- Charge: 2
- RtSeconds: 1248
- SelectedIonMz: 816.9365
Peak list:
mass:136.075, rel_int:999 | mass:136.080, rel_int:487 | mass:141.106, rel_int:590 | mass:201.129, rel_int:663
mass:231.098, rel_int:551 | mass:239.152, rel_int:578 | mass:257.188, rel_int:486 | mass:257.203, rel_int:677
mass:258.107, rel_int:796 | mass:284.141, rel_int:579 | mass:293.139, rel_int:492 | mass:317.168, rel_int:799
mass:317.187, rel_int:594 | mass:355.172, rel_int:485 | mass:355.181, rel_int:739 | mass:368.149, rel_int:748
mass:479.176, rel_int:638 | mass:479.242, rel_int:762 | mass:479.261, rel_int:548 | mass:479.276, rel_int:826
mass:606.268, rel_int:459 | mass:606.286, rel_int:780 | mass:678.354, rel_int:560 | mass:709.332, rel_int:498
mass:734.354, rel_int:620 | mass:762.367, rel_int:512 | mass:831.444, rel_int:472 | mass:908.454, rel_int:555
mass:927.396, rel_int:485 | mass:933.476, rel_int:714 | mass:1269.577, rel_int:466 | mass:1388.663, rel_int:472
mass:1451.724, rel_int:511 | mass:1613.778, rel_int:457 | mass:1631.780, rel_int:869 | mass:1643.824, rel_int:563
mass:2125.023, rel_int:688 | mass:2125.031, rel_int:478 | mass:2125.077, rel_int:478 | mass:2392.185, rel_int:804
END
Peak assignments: y_6 (678.354) | y_8 (908.454) | y_4 (479.261) | y_12-H2O (1388.663)
Best hit: LLQQELTEAQKGFQ
Confidence: weak

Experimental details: Sample species: Homo sapiens. The sample: run type: fraction series; strain: IHW09013; material: HLA-homozygous B lymphoblastoid cells; medium: RPMI with 15% fetal bovine serum and sodium pyruvate; extract: HLA-DQ-bound peptides (SPVL3 antibody affinity eluate); fraction: RP-HPLC fraction 22. The peptides were analyzed without enzymatic digestion. Instrument | TripleTOF 5600.